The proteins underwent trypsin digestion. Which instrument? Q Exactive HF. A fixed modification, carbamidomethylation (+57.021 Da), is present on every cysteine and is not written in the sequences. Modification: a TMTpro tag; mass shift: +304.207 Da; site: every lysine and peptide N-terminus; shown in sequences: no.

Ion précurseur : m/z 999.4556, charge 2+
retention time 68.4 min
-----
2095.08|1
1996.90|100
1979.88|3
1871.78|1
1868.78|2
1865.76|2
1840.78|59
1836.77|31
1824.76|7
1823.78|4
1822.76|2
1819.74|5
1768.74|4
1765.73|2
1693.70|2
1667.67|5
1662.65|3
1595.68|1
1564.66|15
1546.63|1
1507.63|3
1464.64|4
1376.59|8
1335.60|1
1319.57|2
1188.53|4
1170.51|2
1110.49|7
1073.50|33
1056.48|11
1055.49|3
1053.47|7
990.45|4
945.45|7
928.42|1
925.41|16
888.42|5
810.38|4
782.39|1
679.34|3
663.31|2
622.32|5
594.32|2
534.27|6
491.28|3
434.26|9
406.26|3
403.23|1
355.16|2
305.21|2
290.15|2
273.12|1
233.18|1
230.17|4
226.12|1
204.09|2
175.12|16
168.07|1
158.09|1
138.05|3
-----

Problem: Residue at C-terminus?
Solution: Arginine (R)

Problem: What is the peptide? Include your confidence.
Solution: EGMGMDQGPQEMIDR
Estimated confidence: very strong

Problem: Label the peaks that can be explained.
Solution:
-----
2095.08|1 [none]
1996.90|100 [none]
1979.88|3 [none]
1871.78|1 [none]
1868.78|2 [none]
1865.76|2 [none]
1840.78|59 [none]
1836.77|31 [none]
1824.76|7 [none]
1823.78|4 [b14]
1822.76|2 [none]
1819.74|5 [none]
1768.74|4 [none]
1765.73|2 [none]
1693.70|2 [none]
1667.67|5 [none]
1662.65|3 [none]
1595.68|1 [b12]
1564.66|15 [y14]
1546.63|1 [none]
1507.63|3 [y13]
1464.64|4 [b11]
1376.59|8 [y12]
1335.60|1 [b10]
1319.57|2 [y11]
1188.53|4 [y10]
1170.51|2 [none]
1110.49|7 [b8]
1073.50|33 [y9]
1056.48|11 [y9-NH3]
1055.49|3 [y9-H2O]
1053.47|7 [b7]
990.45|4 [p-H2O²⁺]
945.45|7 [y8]
928.42|1 [y8-NH3]
925.41|16 [b6]
888.42|5 [y7]
810.38|4 [b5]
782.39|1 [a5]
679.34|3 [b4]
663.31|2 [y5]
622.32|5 [b3]
594.32|2 [a3]
534.27|6 [y4]
491.28|3 [b2]
434.26|9 [b1]
406.26|3 [a1]
403.23|1 [y3]
355.16|2 [internal PQE]
305.21|2 [tag ion]
290.15|2 [y2]
273.12|1 [y2-NH3]
233.18|1 [none]
230.17|4 [none]
226.12|1 [internal PQ]
204.09|2 [none]
175.12|16 [y1]
168.07|1 [none]
158.09|1 [y1-NH3]
138.05|3 [none]
-----

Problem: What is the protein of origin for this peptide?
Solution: MAP kinase-activating death domain protein (Madd, O08873), residues 1292 to 1306.

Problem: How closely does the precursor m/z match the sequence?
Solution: Using the theoretical m/z of 999.4561, one obtains an error of -0.5 ppm.

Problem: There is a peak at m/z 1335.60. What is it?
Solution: m/z 1335.60 corresponds to b10, i.e. the first 10 residues (EGMGMDQGPQ), charge 1+.

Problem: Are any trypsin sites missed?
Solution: Missed sites: 0.